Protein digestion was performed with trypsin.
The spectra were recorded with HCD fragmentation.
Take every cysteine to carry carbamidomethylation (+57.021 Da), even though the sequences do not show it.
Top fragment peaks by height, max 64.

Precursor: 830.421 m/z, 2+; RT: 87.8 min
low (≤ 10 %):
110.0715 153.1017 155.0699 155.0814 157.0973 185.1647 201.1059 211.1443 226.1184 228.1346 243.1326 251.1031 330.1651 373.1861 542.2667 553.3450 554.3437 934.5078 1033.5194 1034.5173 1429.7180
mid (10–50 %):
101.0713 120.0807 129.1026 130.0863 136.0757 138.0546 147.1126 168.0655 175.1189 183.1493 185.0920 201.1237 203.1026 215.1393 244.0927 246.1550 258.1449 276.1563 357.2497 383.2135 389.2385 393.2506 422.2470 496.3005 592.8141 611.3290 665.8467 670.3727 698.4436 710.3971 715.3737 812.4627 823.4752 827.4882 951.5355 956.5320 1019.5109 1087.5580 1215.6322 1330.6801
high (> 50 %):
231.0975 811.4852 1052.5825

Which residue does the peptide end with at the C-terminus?
That is arginine (R).

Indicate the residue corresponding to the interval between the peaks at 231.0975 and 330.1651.
It works out to 99.0676, which fits valine (V) (residue mass 99.0684).

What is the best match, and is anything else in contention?
TEVN[+0.9840]YTQLVDLHAR
Certainty: very strong

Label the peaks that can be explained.
Q immonium = 101.07, H immonium = 110.07, Y immonium = 136.08, y1 = 175.12, a2 = 203.10, b2 = 231.10, y2 = 246.16, b3 = 330.17, y3 = 383.21, y4 = 496.30, y5 = 611.33, y11^2+ = 665.85, y6 = 710.40, y12^2+ = 715.37, y7 = 823.48, y8-NH3 = 934.51, y8 = 951.54, y9 = 1052.58, y10 = 1215.63, y11 = 1330.68